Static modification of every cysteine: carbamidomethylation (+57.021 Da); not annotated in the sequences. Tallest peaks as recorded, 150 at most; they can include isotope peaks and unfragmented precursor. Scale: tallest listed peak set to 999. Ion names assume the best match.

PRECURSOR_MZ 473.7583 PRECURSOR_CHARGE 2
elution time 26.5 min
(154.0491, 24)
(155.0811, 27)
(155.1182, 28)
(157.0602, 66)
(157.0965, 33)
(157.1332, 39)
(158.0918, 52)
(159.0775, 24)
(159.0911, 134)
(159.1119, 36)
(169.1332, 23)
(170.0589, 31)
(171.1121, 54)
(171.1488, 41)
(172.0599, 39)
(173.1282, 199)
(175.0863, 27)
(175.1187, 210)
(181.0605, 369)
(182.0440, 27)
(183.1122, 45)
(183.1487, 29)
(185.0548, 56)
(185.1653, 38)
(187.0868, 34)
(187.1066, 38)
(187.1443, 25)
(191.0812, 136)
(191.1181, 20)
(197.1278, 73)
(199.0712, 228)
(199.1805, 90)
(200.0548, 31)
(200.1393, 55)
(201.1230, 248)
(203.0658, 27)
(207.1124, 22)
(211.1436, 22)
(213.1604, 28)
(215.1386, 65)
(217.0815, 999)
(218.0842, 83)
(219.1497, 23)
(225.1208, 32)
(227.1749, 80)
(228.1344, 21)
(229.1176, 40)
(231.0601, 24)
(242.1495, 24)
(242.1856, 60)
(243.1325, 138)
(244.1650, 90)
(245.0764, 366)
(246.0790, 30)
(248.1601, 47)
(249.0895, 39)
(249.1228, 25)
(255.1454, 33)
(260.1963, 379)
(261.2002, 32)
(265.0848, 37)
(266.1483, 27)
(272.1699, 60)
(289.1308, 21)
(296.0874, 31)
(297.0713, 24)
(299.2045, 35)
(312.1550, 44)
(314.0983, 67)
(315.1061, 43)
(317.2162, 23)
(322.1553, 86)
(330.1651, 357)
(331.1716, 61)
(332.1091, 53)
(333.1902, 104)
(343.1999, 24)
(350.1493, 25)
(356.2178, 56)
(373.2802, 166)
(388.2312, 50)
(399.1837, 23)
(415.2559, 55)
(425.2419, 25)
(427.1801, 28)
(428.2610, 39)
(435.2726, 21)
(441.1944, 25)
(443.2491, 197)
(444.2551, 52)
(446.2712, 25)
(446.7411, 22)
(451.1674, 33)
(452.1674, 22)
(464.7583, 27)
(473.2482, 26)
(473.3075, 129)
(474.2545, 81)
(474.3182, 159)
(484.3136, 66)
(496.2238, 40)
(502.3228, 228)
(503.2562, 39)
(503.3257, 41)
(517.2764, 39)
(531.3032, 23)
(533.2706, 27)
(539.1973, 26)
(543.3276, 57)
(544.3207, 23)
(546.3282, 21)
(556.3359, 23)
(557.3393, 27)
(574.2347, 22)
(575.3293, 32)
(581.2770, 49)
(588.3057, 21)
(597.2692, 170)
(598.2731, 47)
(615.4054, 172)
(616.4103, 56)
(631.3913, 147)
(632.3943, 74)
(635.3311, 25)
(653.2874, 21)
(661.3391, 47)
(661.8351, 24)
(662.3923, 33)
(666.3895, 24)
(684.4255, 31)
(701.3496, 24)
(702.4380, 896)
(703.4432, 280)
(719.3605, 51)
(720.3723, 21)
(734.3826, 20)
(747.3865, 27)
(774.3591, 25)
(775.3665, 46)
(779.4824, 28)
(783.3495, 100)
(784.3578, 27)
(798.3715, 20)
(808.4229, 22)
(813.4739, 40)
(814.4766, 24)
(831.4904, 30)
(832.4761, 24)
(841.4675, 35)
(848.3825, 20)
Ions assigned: 260.20 [y2] | 373.28 [y3] | 502.32 [y4] | 615.41 [y5] | 702.44 [y6] | 245.08 [b2] | 332.11 [b3] | 574.23 [b5] | 242.19 [y2-H2O] | 484.31 [y4-H2O] | 299.20 [y5-H2O++] | 684.43 [y6-H2O] | 813.47 [y7-H2O] | 314.10 [b3-H2O] | 427.18 [b4-H2O] | 217.08 [a2] | 312.16 [int(ESL-H2O)] | 330.17 [int(ESL)] | 356.22 [int(LEI)] | 443.25 [int(SLEI)] | 218.08 [a2 iso1] | 246.08 [b2 iso1] | 261.20 [y2 iso1] | 331.17 [int(ESL) iso1] | 444.26 [int(SLEI) iso1] | 503.33 [y4 iso1] | 616.41 [y5 iso1] | 703.44 [y6 iso1] | 814.48 [y7-H2O iso1]
Top hit: DESLEILK
Reliability: 0.99
Calculated mass: 945.5019 Da
Matched intensity: 44%
Bonds covered: 5 of 7
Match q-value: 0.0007
Residues the ladder does not order: D1-E2, L7-K8

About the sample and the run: The sample was sourced from Nicotiana benthamiana. The sample: material: leaf; treatment: biotin labelling; time: 30 min; extract: streptavidin enrichment of biotinylated proteins. The proteins had been digested by trypsin. Acquired on Q Exactive with HCD.